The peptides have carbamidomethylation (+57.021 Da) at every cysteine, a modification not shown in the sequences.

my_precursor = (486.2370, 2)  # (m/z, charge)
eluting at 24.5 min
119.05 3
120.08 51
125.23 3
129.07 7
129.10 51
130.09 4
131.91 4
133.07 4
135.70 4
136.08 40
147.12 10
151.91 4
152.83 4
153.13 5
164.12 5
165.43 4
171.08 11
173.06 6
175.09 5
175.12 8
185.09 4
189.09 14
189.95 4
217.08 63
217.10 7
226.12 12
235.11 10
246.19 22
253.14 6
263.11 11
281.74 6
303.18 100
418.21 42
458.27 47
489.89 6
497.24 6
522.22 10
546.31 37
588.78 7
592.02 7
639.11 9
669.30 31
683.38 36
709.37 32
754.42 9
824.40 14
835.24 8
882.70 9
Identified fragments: [(120.08, "Imm-F"), (136.08, "Imm-Y"), (175.12, "y1"), (235.11, "a2"), (263.11, "b2"), (303.18, "y2"), (418.21, "y3"), (546.31, "y4"), (669.30, "b5"), (709.37, "y5"), (824.40, "y6")]
Suggested sequence: FDYKDQR
Chance of being right: 0.99
Competing matches: none
Monoisotopic mass: 970.4508 Da
Precursor mass error: +8.8 ppm
From protein: Cytochrome P450 2C18 (CYP2C18, P33260)
Position in protein: 187-193
Order not fixed by the main ion series: none

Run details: The sample was obtained from Homo sapiens. Protease used: trypsin. Fragmentation: HCD.